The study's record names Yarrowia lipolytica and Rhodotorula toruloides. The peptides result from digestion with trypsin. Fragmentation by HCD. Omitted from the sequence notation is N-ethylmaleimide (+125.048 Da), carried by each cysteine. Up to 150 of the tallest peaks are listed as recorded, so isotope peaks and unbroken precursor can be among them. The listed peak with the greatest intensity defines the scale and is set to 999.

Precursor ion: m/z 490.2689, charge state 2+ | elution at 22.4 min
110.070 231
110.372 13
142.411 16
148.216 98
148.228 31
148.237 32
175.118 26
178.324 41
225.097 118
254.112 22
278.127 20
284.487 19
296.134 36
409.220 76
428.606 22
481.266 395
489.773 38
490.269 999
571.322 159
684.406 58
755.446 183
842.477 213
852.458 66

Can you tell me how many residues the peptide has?
9 residues long.

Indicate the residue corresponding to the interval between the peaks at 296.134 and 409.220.
The residue matching the gap of 113.086 is leucine or isoleucine (L/I), residue mass 113.084.

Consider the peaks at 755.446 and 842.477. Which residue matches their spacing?
The spacing comes out at 87.031. That corresponds to serine (S), residue mass 87.032.

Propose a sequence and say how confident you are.
HSALPTTPR
Assignment confidence: confident, 99%
Other contenders: none in contention

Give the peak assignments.
175.118 y1, 571.322 y5, 684.406 y6, 755.446 y7, 842.477 y8, 225.097 b2, 296.134 b3, 409.220 b4, 278.127 b3-H2O, 481.266 precursor-H2O(2+), 490.269 precursor(2+), 110.070 imm. H